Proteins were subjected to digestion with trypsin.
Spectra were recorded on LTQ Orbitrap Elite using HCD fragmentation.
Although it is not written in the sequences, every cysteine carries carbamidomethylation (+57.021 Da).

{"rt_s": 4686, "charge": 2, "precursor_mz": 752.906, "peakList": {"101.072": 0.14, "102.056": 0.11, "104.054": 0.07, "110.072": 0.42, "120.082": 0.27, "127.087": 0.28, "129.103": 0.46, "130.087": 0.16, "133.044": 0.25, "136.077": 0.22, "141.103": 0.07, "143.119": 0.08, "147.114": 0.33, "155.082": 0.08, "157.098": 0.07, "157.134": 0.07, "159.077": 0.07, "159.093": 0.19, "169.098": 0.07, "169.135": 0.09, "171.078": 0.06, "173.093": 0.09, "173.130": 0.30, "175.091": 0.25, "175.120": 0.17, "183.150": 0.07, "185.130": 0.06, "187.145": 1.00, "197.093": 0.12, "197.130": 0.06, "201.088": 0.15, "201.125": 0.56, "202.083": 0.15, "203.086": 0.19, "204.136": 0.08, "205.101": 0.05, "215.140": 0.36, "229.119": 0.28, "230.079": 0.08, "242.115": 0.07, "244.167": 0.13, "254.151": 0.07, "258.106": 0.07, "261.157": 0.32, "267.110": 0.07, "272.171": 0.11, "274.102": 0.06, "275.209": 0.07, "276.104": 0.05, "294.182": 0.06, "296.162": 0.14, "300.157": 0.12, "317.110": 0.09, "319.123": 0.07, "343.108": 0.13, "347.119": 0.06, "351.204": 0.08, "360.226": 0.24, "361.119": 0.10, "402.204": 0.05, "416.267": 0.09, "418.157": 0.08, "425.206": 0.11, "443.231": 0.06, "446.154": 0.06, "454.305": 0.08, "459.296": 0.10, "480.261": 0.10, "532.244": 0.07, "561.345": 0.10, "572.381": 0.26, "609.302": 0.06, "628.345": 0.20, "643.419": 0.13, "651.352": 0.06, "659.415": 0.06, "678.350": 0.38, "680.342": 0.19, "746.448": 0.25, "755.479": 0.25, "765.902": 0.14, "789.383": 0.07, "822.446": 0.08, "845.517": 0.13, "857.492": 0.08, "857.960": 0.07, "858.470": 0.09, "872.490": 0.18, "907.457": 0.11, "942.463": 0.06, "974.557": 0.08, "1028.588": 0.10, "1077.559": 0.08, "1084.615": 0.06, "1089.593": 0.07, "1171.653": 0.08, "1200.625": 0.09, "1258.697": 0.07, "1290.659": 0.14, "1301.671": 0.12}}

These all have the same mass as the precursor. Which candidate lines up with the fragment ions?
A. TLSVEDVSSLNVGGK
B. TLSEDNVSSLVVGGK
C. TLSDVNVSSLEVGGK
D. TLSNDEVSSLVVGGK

The peptide is TLSNDEVSSLVVGGK (D). b and y ion matches: 7 for A, 12 for B, 7 for C and 14 for D.

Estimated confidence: strong
What each peak is: 102.056: imm E; 129.103: y1-H2O; 130.087: y1-NH3; 147.114: y1; 187.145: a2; 197.130: b2-H2O; 204.136: y2; 215.140: b2; 261.157: y3; 317.110: int SND; 360.226: y4; 446.154: int SNDE; 459.296: y5; 572.381: y6; 659.415: y7; 746.448: y8; 845.517: y9; 974.557: y10; 1089.593: y11; 1290.659: y13; 1301.671: b13
Probably mixed in: DIAEGLTQPGVYDK, charge 2, m/z 753.38; its peaks: 229.119: b2; 300.157: b3; 425.206: y3; 678.350: y6; 907.457: y8; 1077.559: y10